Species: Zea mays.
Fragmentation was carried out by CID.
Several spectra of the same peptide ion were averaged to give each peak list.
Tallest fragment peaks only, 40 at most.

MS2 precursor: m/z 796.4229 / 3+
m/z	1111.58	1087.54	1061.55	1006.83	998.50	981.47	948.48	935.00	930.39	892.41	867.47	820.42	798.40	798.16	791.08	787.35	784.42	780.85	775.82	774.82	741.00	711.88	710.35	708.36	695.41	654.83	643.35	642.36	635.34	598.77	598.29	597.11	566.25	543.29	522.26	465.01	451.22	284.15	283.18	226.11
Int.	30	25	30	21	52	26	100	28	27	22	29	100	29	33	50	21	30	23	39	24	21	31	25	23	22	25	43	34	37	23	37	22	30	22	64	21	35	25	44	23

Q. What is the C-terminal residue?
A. Arginine, written R.

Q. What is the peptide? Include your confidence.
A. LPANFVPQMLQSIQGQLAEFR
Conf.: high, 99%

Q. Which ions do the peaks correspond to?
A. 948.48 (y8), 820.42 (y7), 522.26 (y4), 998.50 (b9), 598.29 (int PQMLQ), 635.34 (y5), 451.22 (y3), 642.36 (b6), 1061.55 (y9), 1111.58 (b10), 867.47 (b8), 981.47 (b9-NH3), 226.11 (y3 2+), 543.29 (b5)

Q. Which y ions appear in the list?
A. y3, y4, y5, y7, y8 and y9.

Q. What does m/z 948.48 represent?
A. The ion observed at m/z 948.48 is y8. It represents the last 8 residues (QGQLAEFR), charge 1+.

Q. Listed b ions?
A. b5, b6, b8, b9 and b10.